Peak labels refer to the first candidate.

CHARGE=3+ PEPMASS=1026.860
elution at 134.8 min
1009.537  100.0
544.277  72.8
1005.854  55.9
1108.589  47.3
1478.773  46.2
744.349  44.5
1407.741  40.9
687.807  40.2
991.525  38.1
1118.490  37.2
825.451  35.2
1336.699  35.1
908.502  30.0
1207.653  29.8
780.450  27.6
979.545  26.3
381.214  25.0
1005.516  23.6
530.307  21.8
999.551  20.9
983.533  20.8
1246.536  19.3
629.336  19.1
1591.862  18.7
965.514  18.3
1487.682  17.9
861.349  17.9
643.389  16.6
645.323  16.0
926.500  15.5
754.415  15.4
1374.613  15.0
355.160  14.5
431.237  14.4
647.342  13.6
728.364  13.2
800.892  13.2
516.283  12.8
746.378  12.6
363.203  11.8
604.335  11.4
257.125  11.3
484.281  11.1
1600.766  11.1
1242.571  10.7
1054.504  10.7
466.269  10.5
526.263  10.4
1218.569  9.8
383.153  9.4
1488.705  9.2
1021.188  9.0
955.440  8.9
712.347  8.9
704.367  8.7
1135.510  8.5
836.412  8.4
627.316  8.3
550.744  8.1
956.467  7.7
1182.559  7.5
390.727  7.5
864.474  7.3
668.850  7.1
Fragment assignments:
- 1005.854: precursor-CH4SO³⁺+i
- 1108.589: y10
- 1478.773: y14
- 744.349: b13²⁺
- 1407.741: y13
- 687.807: b12²⁺
- 1118.490: b10
- 1336.699: y12
- 908.502: y8
- 1207.653: y11
- 780.450: y7
- 979.545: y9
- 1005.516: precursor-CH4SO³⁺
- 530.307: y5
- 1246.536: b11
- 1591.862: y15
- 1487.682: b13
- 861.349: b7
- 643.389: y6
- 1374.613: b12
- 431.237: y4
- 800.892: b14²⁺
- 604.335: y11²⁺
- 257.125: int(QQ)
- 1600.766: b14
- 1218.569: b22²⁺
- 1021.188: precursor-NH3³⁺
- 704.367: y13²⁺
- 836.412: b15²⁺
- 550.744: b10-H2O²⁺
- 390.727: y7²⁺
- 668.850: y12²⁺
Sequence: (+42.01)-M(+15.99)ESNRGQGSIQQLLAAEVEAQHIVNAAR [90%]
Modifications: acetylation on the N-terminus and oxidation on M1
Molecular formula: C127H212N42O45S
Monoisotopic mass: 3077.5312 Da
Measured neutral mass: 3077.558 Da

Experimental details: The sample is from Arabidopsis thaliana. Recorded for this sample: strain: Col-0; material: flower buds. The sample was digested using trypsin. Spectra were acquired on Q Exactive.